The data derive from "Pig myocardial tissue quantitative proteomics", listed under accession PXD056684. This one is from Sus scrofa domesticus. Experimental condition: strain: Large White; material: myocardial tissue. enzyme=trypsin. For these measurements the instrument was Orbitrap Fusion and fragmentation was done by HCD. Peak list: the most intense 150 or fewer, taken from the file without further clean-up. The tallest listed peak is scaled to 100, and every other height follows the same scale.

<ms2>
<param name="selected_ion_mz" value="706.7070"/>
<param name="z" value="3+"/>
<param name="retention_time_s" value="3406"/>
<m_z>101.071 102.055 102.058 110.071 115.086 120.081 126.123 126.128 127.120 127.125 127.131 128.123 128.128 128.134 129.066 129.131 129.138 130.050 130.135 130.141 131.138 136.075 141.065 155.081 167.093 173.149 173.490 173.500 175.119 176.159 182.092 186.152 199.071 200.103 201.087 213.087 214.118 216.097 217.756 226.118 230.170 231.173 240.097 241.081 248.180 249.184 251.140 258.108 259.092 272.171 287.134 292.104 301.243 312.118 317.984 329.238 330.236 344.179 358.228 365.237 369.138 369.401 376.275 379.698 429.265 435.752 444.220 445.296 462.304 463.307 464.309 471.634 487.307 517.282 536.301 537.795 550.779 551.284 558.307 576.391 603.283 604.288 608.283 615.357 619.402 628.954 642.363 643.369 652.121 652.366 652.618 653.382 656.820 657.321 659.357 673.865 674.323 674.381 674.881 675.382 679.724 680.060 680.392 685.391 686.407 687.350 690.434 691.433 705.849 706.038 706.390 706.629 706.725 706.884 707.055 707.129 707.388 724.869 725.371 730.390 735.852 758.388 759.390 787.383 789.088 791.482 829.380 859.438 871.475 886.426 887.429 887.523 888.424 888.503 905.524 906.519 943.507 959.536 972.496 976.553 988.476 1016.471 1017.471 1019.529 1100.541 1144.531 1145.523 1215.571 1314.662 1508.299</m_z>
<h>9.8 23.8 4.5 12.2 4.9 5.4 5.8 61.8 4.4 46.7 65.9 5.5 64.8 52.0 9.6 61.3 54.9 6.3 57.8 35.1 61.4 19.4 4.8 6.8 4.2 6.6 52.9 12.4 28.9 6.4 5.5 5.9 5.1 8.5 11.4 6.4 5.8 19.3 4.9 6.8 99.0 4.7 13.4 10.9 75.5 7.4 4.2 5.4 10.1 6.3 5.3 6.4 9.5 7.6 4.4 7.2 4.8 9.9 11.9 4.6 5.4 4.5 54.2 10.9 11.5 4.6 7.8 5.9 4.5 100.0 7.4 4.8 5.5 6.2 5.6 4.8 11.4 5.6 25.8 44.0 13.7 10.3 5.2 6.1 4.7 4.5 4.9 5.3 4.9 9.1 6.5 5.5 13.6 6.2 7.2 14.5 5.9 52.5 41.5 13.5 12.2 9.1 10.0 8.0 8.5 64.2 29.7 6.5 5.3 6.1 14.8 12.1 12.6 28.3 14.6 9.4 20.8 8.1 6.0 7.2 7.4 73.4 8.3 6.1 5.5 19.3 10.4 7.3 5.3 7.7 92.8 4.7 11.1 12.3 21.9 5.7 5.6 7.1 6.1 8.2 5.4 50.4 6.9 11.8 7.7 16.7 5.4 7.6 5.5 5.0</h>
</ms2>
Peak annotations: 376.275 [y1]; 358.228 [b1]; 429.265 [b2]; 558.307 [b3]; 687.350 [b4]; 758.388 [b5]; 887.429 [b6]; 1016.471 [b7]; 1144.531 [b8]; 330.236 [a1]; 659.357 [a4]; 730.390 [a5]; 859.438 [a6]; 988.476 [a7]; 101.071 [Imm-Q]; 102.055 [Imm-E]; 230.170 [tag ion]; 126.123 [reporter]; 126.128 [reporter]; 127.120 [reporter]; 127.125 [reporter]; 127.131 [reporter]; 128.123 [reporter]; 128.128 [reporter]; 128.134 [reporter]; 129.131 [reporter]; 129.138 [reporter]; 130.135 [reporter]; 130.141 [reporter]; 131.138 [reporter]; 231.173 [tag ion iso1]; 759.390 [b5 iso1]; 1017.471 [b7 iso1]
Candidate peptides: {"(tmt)-QAEEAEEQSNANLVK(tmt)": "confident"}
PTMs: a TMT 6/10/11-plex tag on the N-terminus and a TMT 6/10/11-plex tag on K15; Formula: C83[13C]8H150N22[15N]2O33; Calculated monoisotopic mass: 2117.1006 Da; Mass error: -0.7 ppm; Explained intensity: 47%; Backbone bonds with an ion: 9 of 14; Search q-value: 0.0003; From protein: Myosin-8 (MYH8, A0A8D1Q7A9); Residues: 1886-1900; Order not shown by the fragments: S9-V14